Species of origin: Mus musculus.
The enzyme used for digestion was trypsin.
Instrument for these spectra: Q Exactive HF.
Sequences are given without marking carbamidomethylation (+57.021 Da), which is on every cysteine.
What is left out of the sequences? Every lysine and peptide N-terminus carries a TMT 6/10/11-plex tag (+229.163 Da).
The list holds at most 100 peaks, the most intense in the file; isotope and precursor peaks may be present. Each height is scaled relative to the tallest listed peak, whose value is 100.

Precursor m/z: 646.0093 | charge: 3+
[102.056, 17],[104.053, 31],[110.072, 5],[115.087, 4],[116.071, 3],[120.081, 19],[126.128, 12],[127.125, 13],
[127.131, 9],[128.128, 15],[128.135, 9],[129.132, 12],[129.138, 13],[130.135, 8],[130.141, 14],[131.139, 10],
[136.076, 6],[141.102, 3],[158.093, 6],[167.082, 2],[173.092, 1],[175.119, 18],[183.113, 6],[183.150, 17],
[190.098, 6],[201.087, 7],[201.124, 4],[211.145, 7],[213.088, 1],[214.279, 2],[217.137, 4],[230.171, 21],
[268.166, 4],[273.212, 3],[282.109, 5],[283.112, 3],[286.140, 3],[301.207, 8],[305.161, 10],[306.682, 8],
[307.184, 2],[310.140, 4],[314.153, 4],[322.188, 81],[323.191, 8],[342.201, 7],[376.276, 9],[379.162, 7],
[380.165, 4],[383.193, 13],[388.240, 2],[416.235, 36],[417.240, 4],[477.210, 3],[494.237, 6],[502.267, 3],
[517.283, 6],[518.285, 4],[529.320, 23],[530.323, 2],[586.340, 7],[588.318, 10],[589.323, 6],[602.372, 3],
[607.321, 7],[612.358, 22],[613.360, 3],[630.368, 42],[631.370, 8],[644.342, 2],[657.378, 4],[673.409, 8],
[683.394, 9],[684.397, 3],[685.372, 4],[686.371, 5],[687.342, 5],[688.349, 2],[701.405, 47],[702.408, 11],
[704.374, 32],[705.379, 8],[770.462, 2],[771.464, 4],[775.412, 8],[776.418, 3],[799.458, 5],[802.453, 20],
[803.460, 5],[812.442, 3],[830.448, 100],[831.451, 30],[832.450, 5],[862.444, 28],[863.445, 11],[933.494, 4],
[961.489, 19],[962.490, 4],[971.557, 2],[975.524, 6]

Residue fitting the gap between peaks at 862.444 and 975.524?
The residue mass of leucine or isoleucine (L/I) is 113.084, which matches the gap of 113.080.

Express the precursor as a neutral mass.
A neutral mass of 1935.006 Da follows from (m/z − 1.00728) × 3.

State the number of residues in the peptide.
A total of 16 residues.

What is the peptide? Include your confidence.
  ADLTAEMISAPLGDFR (0.99)

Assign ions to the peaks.
175.119 y1, 322.188 y2, 494.237 y4, 607.321 y5, 704.374 y6, 775.412 y7, 862.444 y8, 975.524 y9, 301.207 b1, 416.235 b2, 529.320 b3, 630.368 b4, 701.405 b5, 830.448 b6, 961.489 b7, 158.093 y1-NH3, 305.161 y2-NH3, 477.210 y4-NH3, 687.342 y6-NH3, 612.358 b4-H2O, 683.394 b5-H2O, 812.442 b6-H2O, 273.212 a1, 388.240 a2, 602.372 a4, 673.409 a5, 802.453 a6, 933.494 a7, 173.092 int TA, 183.113 int IS-H2O, 183.150 int PL-CO, 201.087 int AE, 201.124 int IS, 211.145 int PL, 268.166 int PLG, 286.140 int LGD, 383.193 int PLGD, 102.056 imm(E), 104.053 imm(M), 120.081 imm(F), 230.171 intact tag, 126.128 reporter ion, 127.125 reporter ion, 127.131 reporter ion, 128.128 reporter ion, 128.135 reporter ion, 129.132 reporter ion, 129.138 reporter ion, 130.135 reporter ion, 130.141 reporter ion, 131.139 reporter ion, 323.191 y2 isotope, 417.240 b2 isotope, 530.323 b3 isotope, 613.360 b4-H2O isotope, 631.370 b4 isotope, 684.397 b5-H2O isotope, 688.349 y6-NH3 isotope, 702.408 b5 isotope, 705.379 y6 isotope, 776.418 y7 isotope, 803.460 a6 isotope, 831.451 b6 isotope, 832.450 b6 2nd isotope, 863.445 y8 isotope, 962.490 b7 isotope